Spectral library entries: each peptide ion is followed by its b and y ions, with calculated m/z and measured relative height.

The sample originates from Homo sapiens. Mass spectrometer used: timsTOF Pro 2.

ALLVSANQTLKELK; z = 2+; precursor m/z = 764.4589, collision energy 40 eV
298.213	52	b3+
389.239	5	y3+
397.281	39	b4+
484.313	33	b5+
517.334	39	y4+
555.350	56	b6+
630.419	32	y5+
731.466	28	y6+
797.452	20	b8+
859.525	34	y7+
898.499	43	b9+
973.568	41	y8+
1044.605	51	y9+
1131.637	100	y10+
1139.678	26	b11+
1230.705	21	y11+
1268.721	42	b12+
1343.789	50	y12+
1381.805	26	b13+

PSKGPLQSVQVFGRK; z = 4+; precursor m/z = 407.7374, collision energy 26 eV
234.134	100	b5++
303.214	39	y2+
313.187	55	b3+
360.235	100	y3+
370.208	38	b4+
398.222	65	b8++
417.253	26	y7++
460.769	82	y8++
467.261	69	b5+
507.304	88	y4+
580.345	52	b6+
606.372	64	y5+
658.378	60	y12++
663.364	49	b13++
708.404	43	b7+
734.431	48	y6+
795.436	58	b8+
833.499	59	y7+
894.504	26	b9+
920.531	39	y8+
1022.563	6	b10+
1048.590	19	y9+

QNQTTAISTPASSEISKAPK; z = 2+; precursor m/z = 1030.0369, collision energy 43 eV
371.167	46	b3+
472.215	100	b4+
644.300	37	b6+
757.384	69	b7+
844.416	83	b8+
1302.690	76	y13+
1415.774	71	y14+
1486.811	57	y15+

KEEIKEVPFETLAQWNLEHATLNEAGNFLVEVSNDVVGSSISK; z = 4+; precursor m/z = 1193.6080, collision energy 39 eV
578.314	46	y6+
677.383	66	y7+
766.912	100	y15++
891.478	27	y9+
1092.553	52	y11+
1190.106	84	y23++
1191.622	38	y12+
1197.110	62	b20++
1247.634	56	b21++
1320.664	41	y13+

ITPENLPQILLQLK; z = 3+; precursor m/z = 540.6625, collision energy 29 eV
260.197	46	y2+
307.715	48	y5++
364.257	40	y6++
388.255	51	y3+
476.813	85	y8++
501.340	100	y4+
555.277	30	b5+
614.424	39	y5+
668.361	19	b6+
703.424	39	y12++
727.508	83	y6+
753.948	47	y13++
855.566	45	y7+
893.473	47	b8+
952.619	61	y8+
1006.557	12	b9+
1065.703	19	y9+
1179.746	19	y10+
1308.789	8	y11+